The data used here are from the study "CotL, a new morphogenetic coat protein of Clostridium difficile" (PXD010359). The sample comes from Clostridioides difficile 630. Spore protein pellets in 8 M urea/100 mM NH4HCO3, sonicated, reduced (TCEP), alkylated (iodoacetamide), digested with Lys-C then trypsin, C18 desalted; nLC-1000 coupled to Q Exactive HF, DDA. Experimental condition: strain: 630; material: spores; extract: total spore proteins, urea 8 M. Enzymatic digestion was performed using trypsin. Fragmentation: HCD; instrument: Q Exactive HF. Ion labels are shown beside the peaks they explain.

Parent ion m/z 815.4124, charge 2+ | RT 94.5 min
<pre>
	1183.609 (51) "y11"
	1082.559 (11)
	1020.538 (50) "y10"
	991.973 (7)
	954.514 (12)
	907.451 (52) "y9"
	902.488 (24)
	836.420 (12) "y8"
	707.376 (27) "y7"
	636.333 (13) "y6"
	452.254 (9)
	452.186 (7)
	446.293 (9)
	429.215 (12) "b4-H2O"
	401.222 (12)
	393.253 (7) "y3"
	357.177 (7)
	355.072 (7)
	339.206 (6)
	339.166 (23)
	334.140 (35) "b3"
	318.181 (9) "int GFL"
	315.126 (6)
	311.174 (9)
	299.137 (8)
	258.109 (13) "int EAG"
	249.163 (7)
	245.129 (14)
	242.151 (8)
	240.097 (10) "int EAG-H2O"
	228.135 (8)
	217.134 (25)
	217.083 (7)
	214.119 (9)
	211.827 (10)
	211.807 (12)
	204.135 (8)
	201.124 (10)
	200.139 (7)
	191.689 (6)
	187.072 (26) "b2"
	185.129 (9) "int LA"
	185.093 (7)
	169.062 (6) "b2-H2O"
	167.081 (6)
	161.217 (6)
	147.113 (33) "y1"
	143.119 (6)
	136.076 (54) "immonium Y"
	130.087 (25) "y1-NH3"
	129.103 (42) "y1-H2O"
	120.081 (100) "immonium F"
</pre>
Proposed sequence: EGFLYLAEAGADFVK
Confidence: 0.99
Theoretical neutral mass: 1628.8086 Da; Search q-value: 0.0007; Species: Clostridioides difficile; Precursor neutral mass: 1628.810 Da